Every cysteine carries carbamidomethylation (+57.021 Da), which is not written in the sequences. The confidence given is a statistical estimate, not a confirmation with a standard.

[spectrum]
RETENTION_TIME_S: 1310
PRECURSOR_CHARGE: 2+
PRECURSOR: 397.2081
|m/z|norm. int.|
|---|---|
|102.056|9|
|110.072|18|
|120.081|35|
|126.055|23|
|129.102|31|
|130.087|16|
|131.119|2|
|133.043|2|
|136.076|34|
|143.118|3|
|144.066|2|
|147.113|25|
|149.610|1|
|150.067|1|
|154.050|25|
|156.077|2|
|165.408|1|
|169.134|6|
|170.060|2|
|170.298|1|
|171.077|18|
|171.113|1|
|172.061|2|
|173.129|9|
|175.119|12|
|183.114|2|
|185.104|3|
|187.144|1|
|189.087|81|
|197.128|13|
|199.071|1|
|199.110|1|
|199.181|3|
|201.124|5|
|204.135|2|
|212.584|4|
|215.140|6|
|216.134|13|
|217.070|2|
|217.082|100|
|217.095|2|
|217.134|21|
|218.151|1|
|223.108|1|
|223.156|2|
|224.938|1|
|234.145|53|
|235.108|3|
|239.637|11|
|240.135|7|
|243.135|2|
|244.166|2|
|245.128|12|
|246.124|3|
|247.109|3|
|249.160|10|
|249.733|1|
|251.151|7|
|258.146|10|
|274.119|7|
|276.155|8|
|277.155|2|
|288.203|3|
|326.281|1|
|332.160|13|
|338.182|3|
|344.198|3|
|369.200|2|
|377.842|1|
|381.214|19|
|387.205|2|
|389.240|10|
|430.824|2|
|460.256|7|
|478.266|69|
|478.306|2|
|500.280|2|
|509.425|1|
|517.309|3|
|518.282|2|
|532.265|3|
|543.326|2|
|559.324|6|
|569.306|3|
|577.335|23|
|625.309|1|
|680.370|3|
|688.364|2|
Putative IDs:
1. SEVPFSK, 99%
Modifications: none
Monoisotopic mass: 792.4018 Da
Precursor mass error: -0.2 ppm
Matched intensity: 65%
Backbone bonds with an ion: 5 of 6
Source protein: Large ribosomal subunit protein eL22 (RPL22, P35268)
Location: 74-80
Explained peaks:
| m/z | ion |
|---|---|
| 147.113 | y1 +K |
| 234.145 | y2 +S |
| 381.214 | y3 +F |
| 478.266 | y4 +P |
| 239.637 | y4 2+ |
| 577.335 | y5 +V |
| 217.082 | b2 +SE |
| 129.102 | y1-H2O |
| 130.087 | y1-NH3 |
| 216.134 | y2-H2O |
| 460.256 | y4-H2O |
| 559.324 | y5-H2O |
| 688.364 | y6-H2O |
| 199.071 | b2-H2O |
| 189.087 | a2 |
| 169.134 | int(VP-CO) |
| 197.128 | int(VP) |
| 217.134 | int(PF-CO) |
| 235.108 | int(FS) |
| 245.128 | int(PF) |
| 332.160 | int(PFS) |
| 344.198 | int(VPF) |
| 102.056 | immonium E |
| 120.081 | immonium F |

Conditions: The analysed material came from Homo sapiens. Sample conditions: material: brain microvessels; extract: tryptic peptides (FASP). Digested with trypsin. Fragment spectra were generated by HCD and measured on Q Exactive HF.